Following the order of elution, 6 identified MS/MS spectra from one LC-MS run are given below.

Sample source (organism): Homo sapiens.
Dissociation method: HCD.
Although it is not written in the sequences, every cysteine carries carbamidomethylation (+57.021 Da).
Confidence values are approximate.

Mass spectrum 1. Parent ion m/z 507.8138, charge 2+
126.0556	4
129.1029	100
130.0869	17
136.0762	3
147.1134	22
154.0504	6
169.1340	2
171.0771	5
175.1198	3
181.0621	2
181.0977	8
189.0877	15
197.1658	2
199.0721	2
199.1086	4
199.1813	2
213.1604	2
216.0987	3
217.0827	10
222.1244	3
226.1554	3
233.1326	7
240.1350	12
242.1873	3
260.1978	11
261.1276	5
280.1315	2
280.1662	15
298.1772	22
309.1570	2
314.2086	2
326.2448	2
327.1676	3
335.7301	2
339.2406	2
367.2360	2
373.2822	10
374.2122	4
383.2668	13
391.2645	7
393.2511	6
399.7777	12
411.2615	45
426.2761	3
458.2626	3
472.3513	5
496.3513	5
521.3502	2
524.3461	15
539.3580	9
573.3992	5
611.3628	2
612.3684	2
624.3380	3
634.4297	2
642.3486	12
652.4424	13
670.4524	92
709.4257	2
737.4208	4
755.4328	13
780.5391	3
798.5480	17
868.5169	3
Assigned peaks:
  147.1134 y1
  260.1978 y2
  373.2822 y3
  472.3513 y4
  573.3992 y5
  670.4524 y6
  335.7301 y6++
  798.5480 y7
  399.7777 y7++
  217.0827 b2
  642.3486 b6
  755.4328 b7
  868.5169 b8
  129.1029 y1-H2O
  130.0869 y1-NH3
  242.1873 y2-H2O
  652.4424 y6-H2O
  780.5391 y7-H2O
  391.2645 y7-NH3++
  199.0721 b2-H2O
  327.1676 b3-H2O
  624.3380 b6-H2O
  737.4208 b7-H2O
  189.0877 a2
  181.0977 int. PT-H2O
  199.1086 int. PT
  213.1604 int. VL
  226.1554 int. KP
  280.1662 int. PTV-H2O
  298.1772 int. PTV
  314.2086 int. TVL
  326.2448 int. VLI
  411.2615 int. PTVL
  426.2761 int. KPTV
  524.3461 int. PTVLI
Plausible peptides:
1) SQ(deam)KPTVLIK - 99%
Modified residues: deamidation on Q2
Calculated mass: 1013.6121 Da
Bonds covered: 7 of 8

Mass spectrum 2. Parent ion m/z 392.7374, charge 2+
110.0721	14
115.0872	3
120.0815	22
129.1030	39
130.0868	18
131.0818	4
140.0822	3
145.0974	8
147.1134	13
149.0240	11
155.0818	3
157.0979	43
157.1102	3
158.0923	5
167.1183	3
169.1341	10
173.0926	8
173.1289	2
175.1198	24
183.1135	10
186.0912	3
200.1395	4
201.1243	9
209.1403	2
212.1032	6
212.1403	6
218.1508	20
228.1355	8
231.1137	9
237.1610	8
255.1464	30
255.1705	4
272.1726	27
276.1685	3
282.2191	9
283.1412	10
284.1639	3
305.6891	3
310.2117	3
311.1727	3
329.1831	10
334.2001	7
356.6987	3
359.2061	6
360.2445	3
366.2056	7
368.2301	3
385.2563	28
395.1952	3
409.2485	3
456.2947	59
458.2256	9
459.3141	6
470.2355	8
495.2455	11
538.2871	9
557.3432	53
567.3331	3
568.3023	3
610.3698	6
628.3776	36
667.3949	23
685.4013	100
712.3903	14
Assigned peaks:
  175.1198 y1
  272.1726 y2
  385.2563 y3
  456.2947 y4
  557.3432 y5
  628.3776 y6
  685.4013 y7
  157.0979 b2
  228.1355 b3
  329.1831 b4
  157.1102 y1-H2O
  158.0923 y1-NH3
  255.1464 y2-NH3
  368.2301 y3-NH3
  610.3698 y6-H2O
  305.6891 y6-H2O++
  667.3949 y7-H2O
  334.2001 y7-H2O++
  311.1727 b4-H2O
  129.1030 a2
  200.1395 a3
  145.0974 int. AT-CO
  155.0818 int. AT-H2O
  173.0926 int. AT
Plausible peptides:
1) VGATALPR - 99%
Modified residues: none
Calculated mass: 783.4603 Da
Bonds covered: 7 of 7

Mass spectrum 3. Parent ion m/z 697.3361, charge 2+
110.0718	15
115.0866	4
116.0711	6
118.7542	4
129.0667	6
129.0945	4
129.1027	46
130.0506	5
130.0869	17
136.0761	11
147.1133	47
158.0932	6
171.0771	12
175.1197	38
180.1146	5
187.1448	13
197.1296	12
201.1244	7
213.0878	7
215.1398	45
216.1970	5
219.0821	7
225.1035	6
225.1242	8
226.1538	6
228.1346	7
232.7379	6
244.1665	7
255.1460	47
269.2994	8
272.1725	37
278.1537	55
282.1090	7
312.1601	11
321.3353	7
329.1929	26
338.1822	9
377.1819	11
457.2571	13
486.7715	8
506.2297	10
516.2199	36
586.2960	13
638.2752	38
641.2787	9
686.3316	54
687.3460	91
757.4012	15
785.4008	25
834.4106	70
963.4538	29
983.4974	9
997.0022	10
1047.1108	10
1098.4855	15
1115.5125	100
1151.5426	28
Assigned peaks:
  175.1197 y1
  272.1725 y2
  329.1929 y3
  457.2571 y4
  586.2960 y5
  687.3460 y6
  834.4106 y7
  963.4538 y8
  1151.5426 y10
  158.0932 y1-NH3
  255.1460 y2-NH3
  225.1242 b2-H2O
  312.1601 b3-H2O
  215.1398 a2
  506.2297 int. FTEQ
Plausible peptides:
1) Q(deam)LSTEFTEQGPR - 98%
Modified residues: deamidation on Q1
Calculated mass: 1392.6521 Da
Bonds covered: 9 of 11

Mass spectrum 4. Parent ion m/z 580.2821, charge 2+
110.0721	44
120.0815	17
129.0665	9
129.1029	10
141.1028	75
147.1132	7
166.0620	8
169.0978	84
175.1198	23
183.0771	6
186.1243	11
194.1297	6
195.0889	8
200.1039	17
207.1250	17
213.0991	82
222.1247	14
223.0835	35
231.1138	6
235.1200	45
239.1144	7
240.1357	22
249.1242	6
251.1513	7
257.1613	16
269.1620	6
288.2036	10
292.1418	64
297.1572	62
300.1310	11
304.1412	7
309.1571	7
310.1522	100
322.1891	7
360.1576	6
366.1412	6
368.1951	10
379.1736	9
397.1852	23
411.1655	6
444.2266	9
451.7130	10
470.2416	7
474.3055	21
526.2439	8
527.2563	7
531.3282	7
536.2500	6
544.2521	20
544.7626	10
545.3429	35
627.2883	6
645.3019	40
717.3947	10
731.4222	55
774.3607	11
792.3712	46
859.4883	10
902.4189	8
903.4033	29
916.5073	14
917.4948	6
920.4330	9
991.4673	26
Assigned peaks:
  213.0991 y2
  310.1522 y3
  397.1852 y4
  544.2521 y5
  645.3019 y6
  792.3712 y7
  920.4330 y8
  991.4673 y9
  544.7626 y10++
  169.0978 b2
  240.1357 b3
  368.1951 b4
  195.0889 y2-H2O
  292.1418 y3-H2O
  379.1736 y4-H2O
  526.2439 y5-H2O
  627.2883 y6-H2O
  774.3607 y7-H2O
  902.4189 y8-H2O
  903.4033 y8-NH3
  451.7130 y8-H2O++
  536.2500 y10-NH3++
  222.1247 b3-H2O
  141.1028 a2
  200.1039 int. AQ
  207.1250 int. PH-CO
  231.1138 int. FT-H2O
  235.1200 int. PH
  249.1242 int. FT
  297.1572 int. PAQ
  444.2266 int. PAQF
  110.0721 H immonium
  120.0815 F immonium
Plausible peptides:
1) APAQFTFSPHG - 99%
Modified residues: none
Calculated mass: 1158.5458 Da
Bonds covered: 9 of 10

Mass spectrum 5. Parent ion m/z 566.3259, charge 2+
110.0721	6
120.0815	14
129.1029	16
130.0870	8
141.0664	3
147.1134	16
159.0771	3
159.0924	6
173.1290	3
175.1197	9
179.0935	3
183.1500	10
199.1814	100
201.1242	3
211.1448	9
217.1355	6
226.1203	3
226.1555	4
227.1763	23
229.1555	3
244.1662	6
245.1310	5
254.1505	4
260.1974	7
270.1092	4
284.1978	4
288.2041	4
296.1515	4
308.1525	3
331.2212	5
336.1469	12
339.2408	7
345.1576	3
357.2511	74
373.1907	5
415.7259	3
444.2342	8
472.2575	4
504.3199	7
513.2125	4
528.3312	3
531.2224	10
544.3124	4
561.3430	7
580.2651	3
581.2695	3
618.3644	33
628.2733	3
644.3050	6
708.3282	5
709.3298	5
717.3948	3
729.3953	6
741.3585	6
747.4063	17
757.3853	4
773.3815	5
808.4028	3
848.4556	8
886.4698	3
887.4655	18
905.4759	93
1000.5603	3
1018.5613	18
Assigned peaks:
  147.1134 y1
  260.1974 y2
  357.2511 y3
  504.3199 y4
  561.3430 y5
  618.3644 y6
  747.4063 y7
  848.4556 y8
  905.4759 y9
  1018.5613 y10
  227.1763 b2
  284.1978 b3
  129.1029 y1-H2O
  130.0870 y1-NH3
  339.2408 y3-H2O
  544.3124 y5-NH3
  729.3953 y7-H2O
  415.7259 y8-H2O++
  887.4655 y9-H2O
  444.2342 y9-H2O++
  757.3853 b8-H2O
  199.1814 a2
  141.0664 int. GT-H2O
  159.0771 int. GT
  183.1500 int. PL-CO
  211.1448 int. PL
  217.1355 int. FP-CO
  245.1310 int. FP
  120.0815 F immonium
Plausible peptides:
1) ILGTEGGFPLK - 99%
Modified residues: none
Calculated mass: 1130.6336 Da
Bonds covered: 10 of 10

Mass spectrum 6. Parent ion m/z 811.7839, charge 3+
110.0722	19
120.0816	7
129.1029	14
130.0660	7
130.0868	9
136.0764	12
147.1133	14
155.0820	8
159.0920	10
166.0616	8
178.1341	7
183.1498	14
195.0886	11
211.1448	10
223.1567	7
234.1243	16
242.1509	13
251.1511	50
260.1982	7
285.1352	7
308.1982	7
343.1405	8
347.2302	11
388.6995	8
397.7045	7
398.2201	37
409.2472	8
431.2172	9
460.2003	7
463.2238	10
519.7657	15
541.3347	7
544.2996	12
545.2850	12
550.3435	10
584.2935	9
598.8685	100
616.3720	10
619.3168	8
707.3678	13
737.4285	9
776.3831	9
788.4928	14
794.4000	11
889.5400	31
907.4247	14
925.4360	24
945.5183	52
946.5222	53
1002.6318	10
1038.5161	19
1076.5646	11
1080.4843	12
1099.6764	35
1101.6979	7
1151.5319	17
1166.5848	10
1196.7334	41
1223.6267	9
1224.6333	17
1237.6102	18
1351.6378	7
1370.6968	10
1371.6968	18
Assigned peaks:
  147.1133 y1
  260.1982 y2
  347.2302 y3
  788.4928 y7
  889.5400 y8
  1002.6318 y9
  1099.6764 y10
  550.3435 y10++
  1196.7334 y11
  598.8685 y11++
  945.5183 y17++
  195.0886 b2
  431.2172 b4
  544.2996 b5
  707.3678 b6
  794.4000 b7
  397.7045 b7++
  925.4360 b8
  463.2238 b8++
  1038.5161 b9
  519.7657 b9++
  1166.5848 b10
  1237.6102 b11
  619.3168 b11++
  129.1029 y1-H2O
  130.0868 y1-NH3
  541.3347 y10-H2O++
  776.3831 b7-H2O
  388.6995 b7-H2O++
  907.4247 b8-H2O
  183.1498 int. PL-CO
  211.1448 int. PL
  223.1567 int. HL-CO
  242.1509 int. LQ
  251.1511 int. HL
  308.1982 int. PPL
  409.2472 int. PPLT
  110.0722 H immonium
  136.0764 Y immonium
Plausible peptides:
1) GHVHLYSMLQAPPLTSLQLSLK - 99%
Modified residues: none
Calculated mass: 2432.3250 Da
Bonds covered: 16 of 21